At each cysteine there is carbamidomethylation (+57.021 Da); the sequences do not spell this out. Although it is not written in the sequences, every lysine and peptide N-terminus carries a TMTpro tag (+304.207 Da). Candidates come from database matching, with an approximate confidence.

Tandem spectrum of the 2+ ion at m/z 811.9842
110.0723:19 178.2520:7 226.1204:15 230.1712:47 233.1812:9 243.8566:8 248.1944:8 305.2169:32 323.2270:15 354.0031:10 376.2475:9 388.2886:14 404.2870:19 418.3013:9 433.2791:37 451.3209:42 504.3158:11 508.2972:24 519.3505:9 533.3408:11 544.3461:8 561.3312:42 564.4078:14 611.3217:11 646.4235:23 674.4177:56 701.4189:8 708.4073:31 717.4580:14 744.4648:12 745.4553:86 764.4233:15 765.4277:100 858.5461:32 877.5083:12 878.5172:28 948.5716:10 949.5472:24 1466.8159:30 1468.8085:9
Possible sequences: {"QQLAIGPCK": "confident"}
Modifications: only the fixed ones
Formula: C59[13C]14H125N15[15N]4O19S
Share of listed intensity explained: 61%
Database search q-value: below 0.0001
Protein's organism: Mus musculus
Order not shown by the fragments: P7-C8
What each peak is: cleaved tag 305.2169; b1 433.2791; y1 451.3209; a2 533.3408; b2 561.3312; a3 646.4235; b3 674.4177; y3 708.4073; a4 717.4580; b4 745.4553; y4 765.4277; b5 858.5461; y5 878.5172; y6 949.5472

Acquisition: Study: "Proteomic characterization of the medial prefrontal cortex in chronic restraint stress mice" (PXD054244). The specimen is from Mus musculus. Sample details: material: medial prefrontal cortex. The proteins underwent trypsin digestion. The instrument was Orbitrap Fusion Lumos.